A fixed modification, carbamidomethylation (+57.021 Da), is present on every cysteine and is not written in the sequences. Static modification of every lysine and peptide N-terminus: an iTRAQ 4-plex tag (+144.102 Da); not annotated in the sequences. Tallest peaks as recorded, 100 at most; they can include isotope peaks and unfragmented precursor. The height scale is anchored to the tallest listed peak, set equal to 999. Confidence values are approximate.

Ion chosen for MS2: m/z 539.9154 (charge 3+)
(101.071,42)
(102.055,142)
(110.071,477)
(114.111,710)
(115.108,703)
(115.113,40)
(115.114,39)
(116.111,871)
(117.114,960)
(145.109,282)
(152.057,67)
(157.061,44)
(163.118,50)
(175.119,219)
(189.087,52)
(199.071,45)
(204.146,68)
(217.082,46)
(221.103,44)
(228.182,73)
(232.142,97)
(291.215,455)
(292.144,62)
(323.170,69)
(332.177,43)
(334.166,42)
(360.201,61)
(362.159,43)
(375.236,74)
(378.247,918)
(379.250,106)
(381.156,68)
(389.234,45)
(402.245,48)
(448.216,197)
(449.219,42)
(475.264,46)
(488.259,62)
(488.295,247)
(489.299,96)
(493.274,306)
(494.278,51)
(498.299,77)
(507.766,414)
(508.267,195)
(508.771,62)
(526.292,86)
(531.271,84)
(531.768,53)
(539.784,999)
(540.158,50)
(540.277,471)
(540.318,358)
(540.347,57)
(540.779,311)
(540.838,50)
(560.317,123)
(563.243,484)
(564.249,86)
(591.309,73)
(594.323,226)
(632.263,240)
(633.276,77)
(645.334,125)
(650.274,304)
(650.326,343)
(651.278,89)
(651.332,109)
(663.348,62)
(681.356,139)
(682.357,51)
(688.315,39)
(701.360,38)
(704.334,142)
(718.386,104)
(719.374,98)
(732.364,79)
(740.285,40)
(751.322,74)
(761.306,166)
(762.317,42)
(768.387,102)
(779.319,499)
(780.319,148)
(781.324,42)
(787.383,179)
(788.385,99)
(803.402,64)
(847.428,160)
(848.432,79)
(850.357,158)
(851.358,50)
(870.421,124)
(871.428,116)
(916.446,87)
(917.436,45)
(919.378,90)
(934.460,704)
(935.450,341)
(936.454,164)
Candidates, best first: {"STDDSEASSTDSK": 0.99}
Modifications: only the fixed ones; Formula: C57[13C]6H104N16[15N]2O31; Precursor mass error: -0.8 ppm; Bonds covered: 11 of 12; Observed mass: 1616.724 Da
Explained peaks:
  291.215 y1 +K
  378.247 y2 +S
  493.274 y3 +D
  594.323 y4 +T
  681.356 y5 +S
  768.387 y6 +S
  232.142 b1 +S
  448.216 b3 +TD
  563.243 b4 +D
  650.274 b5 +S
  779.319 b6 +E
  850.357 b7 +A
  475.264 y3-H2O
  663.348 y5-H2O
  332.177 y5-H2O²⁺
  632.263 b5-H2O
  761.306 b6-H2O
  919.378 b8-H2O
  204.146 a1
  751.322 a6
  102.055 imm(E)
  145.109 cleaved tag
  114.111 reporter ion
  115.108 reporter ion
  115.113 reporter ion
  115.114 reporter ion
  116.111 reporter ion
  117.114 reporter ion
  379.250 y2+i
  449.219 b3+i
  494.278 y3+i
  564.249 b4+i
  651.278 b5+i
  682.357 y5+i
  780.319 b6+i
  781.324 b6+2i
  851.358 b7+i

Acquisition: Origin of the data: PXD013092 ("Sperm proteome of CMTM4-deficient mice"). Origin (species): Mus musculus. Recorded for this sample: material: sperm; itraq mix: Cmtm4 knockout and wild type. The protein sample was treated with trypsin for digestion. The mass spectrometer was Q Exactive.